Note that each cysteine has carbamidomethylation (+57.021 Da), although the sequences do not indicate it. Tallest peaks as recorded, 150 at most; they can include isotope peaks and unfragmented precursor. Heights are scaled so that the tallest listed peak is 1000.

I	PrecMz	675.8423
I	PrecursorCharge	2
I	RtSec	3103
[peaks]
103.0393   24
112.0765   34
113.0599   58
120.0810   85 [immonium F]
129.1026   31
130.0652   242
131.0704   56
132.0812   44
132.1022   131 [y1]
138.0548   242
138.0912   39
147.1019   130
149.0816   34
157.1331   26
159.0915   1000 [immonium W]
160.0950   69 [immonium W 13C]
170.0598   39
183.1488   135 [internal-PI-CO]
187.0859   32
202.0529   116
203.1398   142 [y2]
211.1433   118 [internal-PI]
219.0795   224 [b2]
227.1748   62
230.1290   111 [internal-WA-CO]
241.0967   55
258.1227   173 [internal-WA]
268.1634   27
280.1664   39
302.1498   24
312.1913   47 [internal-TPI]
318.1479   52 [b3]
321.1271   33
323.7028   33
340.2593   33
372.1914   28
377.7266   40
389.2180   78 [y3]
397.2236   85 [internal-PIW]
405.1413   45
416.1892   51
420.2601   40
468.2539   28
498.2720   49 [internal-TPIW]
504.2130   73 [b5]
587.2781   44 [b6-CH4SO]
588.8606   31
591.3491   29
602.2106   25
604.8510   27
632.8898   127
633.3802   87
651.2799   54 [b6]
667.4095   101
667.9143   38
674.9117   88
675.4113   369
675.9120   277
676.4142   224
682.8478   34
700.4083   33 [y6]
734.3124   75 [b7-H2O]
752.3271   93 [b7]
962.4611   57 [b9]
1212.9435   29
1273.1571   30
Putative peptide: AM[+15.9949]VDAFTPIWAL
Estimated confidence: almost certain, 99%
PTMs: oxidation on M2
Formula: C64H95N13O17S
Calculated monoisotopic mass: 1349.6690 Da
Intensity explained: 48%
Bond coverage: 8 of 11

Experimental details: The peptides come from proteins digested with trypsin. Acquired on Q Exactive HF with HCD.